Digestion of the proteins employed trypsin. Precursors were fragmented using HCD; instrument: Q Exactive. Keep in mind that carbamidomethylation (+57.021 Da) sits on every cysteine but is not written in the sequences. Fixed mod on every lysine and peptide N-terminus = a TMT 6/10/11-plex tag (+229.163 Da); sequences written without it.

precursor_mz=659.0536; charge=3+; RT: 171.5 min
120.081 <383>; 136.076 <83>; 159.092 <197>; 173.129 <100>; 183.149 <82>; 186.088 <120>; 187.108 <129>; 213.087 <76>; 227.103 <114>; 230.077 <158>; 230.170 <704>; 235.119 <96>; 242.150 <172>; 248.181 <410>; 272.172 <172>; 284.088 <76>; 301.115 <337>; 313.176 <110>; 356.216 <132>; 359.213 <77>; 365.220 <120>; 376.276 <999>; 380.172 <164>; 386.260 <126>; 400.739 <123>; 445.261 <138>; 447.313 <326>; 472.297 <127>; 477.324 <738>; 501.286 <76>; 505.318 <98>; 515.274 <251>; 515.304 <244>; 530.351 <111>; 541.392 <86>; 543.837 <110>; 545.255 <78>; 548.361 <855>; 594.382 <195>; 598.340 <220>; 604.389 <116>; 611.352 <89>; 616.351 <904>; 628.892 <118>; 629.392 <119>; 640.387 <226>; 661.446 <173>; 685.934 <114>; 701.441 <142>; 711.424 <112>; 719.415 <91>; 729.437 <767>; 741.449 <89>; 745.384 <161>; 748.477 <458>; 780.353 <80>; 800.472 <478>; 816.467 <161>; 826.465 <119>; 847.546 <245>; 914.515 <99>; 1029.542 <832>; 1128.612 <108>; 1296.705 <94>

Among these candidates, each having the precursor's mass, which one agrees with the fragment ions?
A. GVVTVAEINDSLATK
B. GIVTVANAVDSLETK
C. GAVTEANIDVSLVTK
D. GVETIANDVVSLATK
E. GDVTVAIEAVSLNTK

Option D.

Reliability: confident
Peak labels: 376.28 [y1] | 616.35 [b4] | 548.36 [y3] | 1029.54 [b8] | 729.44 [b5] | 477.32 [y2] | 230.17 [intact tag] | 800.47 [b6] | 748.48 [y5] | 301.12 [internal-AND] | 847.55 [y6] | 515.30 [b3] | 598.34 [b4-H2O] | 661.45 [y4] | 230.08 [internal-ND] | 701.44 [a5] | 187.11 [internal-VS] | 386.26 [b2] | 186.09 [internal-AN] | 711.42 [b5-H2O] | 530.35 [y3-H2O] | 1128.61 [b9] | 914.52 [b7] | 1296.71 [b11-H2O]
Likely interfering peptide: ELPAWVSFPDVEK/3 at m/z 659.04, with 472.30 [b2] | 505.32 [y2] | 604.39 [y3] | 640.39 [b4] | 719.42 [y4] | 816.47 [y5] | 826.47 [b5]